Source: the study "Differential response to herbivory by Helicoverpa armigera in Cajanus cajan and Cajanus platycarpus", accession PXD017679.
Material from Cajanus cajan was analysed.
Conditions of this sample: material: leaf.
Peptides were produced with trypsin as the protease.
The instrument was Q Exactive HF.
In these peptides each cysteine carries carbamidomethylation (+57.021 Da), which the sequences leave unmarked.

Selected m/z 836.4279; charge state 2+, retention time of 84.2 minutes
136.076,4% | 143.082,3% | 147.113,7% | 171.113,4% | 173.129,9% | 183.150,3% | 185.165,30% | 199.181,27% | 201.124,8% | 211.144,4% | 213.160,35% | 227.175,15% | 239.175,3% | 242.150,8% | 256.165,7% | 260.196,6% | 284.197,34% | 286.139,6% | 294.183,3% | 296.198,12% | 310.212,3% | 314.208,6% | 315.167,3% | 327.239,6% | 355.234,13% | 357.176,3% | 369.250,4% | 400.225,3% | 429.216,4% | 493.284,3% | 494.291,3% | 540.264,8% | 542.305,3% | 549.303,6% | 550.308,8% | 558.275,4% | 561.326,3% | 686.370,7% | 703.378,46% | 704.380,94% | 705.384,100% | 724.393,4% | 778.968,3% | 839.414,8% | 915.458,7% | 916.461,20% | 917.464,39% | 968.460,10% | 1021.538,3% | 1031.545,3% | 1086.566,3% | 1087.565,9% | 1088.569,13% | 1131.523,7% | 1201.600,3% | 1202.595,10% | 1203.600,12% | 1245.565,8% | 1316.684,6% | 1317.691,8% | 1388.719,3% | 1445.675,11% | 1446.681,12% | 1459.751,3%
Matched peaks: Y immonium 136.076, y1 147.113, a2 199.181, b2 227.175, y2 260.196, b3-18 296.198, b3 314.208, y5 561.326, y6 724.393, y7 839.414, y8 968.460, y9 1131.523, y10 1245.565, y12 1445.675, y12 isotope 1446.681
Candidate peptides:
1. IISLNYEDYTAEIK [almost certain, 99%]
PTMs: none
Calculated mass: 1670.8403 Da
Explained intensity: 18%
Bond coverage: 10 of 13
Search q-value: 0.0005
Order not shown by the fragments: T10-E12